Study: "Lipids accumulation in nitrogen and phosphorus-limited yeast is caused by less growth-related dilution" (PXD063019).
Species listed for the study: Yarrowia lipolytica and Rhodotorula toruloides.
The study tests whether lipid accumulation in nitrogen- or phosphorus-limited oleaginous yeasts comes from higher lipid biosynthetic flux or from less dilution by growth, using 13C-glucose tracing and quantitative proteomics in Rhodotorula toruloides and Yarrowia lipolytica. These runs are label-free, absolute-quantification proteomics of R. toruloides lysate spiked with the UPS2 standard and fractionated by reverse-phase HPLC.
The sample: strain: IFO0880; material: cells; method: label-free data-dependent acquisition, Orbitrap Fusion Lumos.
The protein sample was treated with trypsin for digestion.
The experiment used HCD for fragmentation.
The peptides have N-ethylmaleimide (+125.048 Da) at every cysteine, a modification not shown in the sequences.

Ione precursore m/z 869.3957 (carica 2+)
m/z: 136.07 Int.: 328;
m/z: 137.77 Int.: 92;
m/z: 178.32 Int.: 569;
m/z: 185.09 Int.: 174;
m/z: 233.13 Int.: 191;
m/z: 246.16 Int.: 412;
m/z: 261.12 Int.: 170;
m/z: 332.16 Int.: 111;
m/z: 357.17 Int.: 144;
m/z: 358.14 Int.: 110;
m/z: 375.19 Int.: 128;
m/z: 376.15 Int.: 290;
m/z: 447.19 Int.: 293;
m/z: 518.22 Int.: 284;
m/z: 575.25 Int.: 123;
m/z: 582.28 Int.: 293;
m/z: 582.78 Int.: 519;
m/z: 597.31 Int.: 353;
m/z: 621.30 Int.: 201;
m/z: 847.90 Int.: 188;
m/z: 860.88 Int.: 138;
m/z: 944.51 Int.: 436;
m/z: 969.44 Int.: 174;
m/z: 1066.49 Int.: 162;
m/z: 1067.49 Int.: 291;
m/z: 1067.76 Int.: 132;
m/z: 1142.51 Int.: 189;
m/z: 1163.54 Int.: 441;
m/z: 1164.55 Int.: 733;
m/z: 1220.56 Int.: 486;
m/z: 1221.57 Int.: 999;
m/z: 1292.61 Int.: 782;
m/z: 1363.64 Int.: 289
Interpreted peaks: 246.16 = y2, 621.30 = y5, 969.44 = y9, 1066.49 = y10, 1163.54 = y11, 582.28 = y11^2+, 1220.56 = y12, 376.15 = b3, 447.19 = b4, 518.22 = b5, 575.25 = b6, 358.14 = b3-H2O, 185.09 = a2, 860.88 = prec-NH3^2+, 332.16 = int PYA, 136.07 = Y immonium
Best match: DPYAAGPPGGYAPYDAR
Confidence: 0.99
Mods: none
Calculated mass: 1736.7794 Da
Share of listed intensity explained: 39%
Observed mass: 1736.777 Da